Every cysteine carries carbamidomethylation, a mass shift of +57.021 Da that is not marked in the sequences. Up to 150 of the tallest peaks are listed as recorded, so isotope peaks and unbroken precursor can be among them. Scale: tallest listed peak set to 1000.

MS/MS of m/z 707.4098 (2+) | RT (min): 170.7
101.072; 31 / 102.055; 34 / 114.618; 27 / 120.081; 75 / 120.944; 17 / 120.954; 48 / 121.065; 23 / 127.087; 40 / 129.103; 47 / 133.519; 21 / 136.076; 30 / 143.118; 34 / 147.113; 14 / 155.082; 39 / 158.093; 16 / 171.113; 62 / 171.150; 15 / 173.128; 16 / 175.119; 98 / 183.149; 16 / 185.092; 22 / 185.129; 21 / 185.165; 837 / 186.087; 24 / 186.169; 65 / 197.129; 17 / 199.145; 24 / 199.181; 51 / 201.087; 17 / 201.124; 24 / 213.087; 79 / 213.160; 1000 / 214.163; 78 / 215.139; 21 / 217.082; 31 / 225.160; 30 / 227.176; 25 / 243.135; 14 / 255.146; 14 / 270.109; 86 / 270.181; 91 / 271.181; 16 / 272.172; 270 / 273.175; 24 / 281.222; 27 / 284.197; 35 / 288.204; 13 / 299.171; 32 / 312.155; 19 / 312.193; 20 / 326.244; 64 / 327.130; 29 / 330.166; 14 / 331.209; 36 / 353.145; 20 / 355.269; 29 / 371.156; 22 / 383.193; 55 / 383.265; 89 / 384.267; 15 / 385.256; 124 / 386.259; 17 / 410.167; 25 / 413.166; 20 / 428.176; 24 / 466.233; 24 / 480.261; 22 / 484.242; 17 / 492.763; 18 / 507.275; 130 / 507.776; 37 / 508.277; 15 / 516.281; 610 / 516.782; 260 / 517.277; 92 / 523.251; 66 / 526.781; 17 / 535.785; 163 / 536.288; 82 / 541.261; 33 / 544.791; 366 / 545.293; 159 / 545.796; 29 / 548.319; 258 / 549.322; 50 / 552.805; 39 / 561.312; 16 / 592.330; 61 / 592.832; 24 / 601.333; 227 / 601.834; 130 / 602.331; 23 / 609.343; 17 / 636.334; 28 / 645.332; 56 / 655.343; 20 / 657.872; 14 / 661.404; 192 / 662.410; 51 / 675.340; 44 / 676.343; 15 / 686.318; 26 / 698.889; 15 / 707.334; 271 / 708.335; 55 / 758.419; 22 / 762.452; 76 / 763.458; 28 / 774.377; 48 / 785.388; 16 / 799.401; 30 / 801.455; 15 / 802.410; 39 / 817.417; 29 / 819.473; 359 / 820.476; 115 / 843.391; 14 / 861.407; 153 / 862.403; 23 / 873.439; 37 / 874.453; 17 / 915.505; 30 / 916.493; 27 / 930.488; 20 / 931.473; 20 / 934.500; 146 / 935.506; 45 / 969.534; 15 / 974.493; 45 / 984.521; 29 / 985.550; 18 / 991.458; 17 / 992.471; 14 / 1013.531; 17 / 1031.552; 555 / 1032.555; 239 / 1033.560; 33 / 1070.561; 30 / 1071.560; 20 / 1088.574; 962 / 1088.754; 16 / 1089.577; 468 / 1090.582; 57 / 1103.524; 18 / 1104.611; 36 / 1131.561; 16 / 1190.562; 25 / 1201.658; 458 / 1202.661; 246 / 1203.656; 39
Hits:
  VIIGPDGTIYLPR (99%)
PTMs: none
Chemical formula: C66H108N16O18
Monoisotopic mass: 1412.8028 Da
Precursor error: +1.6 ppm
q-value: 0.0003
Observed mass: 1412.805 Da
Order not shown by the fragments: none
Peaks accounted for: 175.119 y1, 272.172 y2, 385.256 y3, 548.319 y4, 661.404 y5, 762.452 y6, 819.473 y7, 934.500 y8, 1031.552 y9, 516.281 y9^2, 1088.574 y10, 544.791 y10^2, 1201.658 y11, 601.333 y11^2, 657.872 y12^2, 213.160 b2, 326.244 b3, 383.265 b4, 158.093 y1-NH3, 255.146 y2-NH3, 801.455 y7-H2O, 916.493 y8-H2O, 507.275 y9-H2O^2, 1070.561 y10-H2O, 535.785 y10-H2O^2, 592.330 y11-H2O^2, 185.165 a2, 355.269 a4, 127.087 int GP-CO, 143.118 int IG-CO, 155.082 int GP, 171.113 int IG, 185.092 int PD-CO, 197.129 int TI-H2O, 199.181 int II-CO, 213.087 int PD, 215.139 int TI, 227.176 int II, 270.109 int GPD, 284.197 int IIG, 327.130 int GPDG, 371.156 int PDGT, 383.193 int IGPD, 484.242 int PDGTI, 136.076 imm. Y, 186.169 a2+i, 214.163 b2+i, 273.175 y2+i, 384.267 b4+i, 386.259 y3+i, 507.776 y9-H2O^2+i, 508.277 y9-H2O^2+2i, 516.782 y9^2+i, 536.288 y10-H2O^2+i, 545.293 y10^2+i, 545.796 y10^2+2i, 549.322 y4+i, 592.832 y11-H2O^2+i, 601.834 y11^2+i, 602.331 y11^2+2i, 662.410 y5+i, 763.458 y6+i, 820.476 y7+i, 935.506 y8+i, 1032.555 y9+i, 1033.560 y9+2i, 1071.560 y10-H2O+i, 1089.577 y10+i, 1090.582 y10+2i, 1202.661 y11+i, 1203.656 y11+2i

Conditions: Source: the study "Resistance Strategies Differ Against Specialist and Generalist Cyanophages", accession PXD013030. Protease used: trypsin. MS/MS on Q Exactive, fragmentation by HCD.